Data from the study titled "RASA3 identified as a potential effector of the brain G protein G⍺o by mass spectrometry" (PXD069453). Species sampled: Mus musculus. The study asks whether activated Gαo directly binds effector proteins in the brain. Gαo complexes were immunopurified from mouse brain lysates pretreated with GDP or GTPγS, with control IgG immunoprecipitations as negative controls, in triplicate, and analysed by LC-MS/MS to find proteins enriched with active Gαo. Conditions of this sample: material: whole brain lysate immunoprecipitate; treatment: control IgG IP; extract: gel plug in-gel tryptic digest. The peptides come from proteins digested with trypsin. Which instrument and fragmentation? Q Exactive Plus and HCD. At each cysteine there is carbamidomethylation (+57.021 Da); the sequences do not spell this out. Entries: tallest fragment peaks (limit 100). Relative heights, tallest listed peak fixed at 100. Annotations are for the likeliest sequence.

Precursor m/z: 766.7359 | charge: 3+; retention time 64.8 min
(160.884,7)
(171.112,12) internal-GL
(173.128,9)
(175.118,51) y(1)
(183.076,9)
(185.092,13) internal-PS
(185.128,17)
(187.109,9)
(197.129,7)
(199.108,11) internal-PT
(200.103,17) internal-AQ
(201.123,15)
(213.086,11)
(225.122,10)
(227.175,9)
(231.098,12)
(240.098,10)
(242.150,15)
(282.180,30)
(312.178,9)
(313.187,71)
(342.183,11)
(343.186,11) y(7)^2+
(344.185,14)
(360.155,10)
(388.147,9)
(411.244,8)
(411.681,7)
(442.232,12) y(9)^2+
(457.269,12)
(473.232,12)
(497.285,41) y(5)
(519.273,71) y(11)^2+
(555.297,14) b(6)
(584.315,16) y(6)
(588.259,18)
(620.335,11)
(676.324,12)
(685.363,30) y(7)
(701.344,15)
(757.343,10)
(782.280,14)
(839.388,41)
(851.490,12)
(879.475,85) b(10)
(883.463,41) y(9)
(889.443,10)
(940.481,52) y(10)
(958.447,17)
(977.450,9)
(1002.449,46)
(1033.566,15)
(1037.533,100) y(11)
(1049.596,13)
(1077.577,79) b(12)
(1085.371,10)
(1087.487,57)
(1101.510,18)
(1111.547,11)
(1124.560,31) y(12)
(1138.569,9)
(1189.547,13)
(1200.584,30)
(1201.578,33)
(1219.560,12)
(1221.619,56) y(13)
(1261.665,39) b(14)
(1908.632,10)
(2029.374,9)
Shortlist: {"AAQGARPGGLPTPSPGPTTSPGPAR": "strong"}
PTMs: none; Molecular formula: C98H160N32O32; Calculated monoisotopic mass: 2297.1876 Da; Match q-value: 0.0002; From protein: Tetratricopeptide repeat protein 9B (Ttc9b, Q9D6E4); Location: 95-119; Taxon: Mus musculus; Observed mass: 2297.186 Da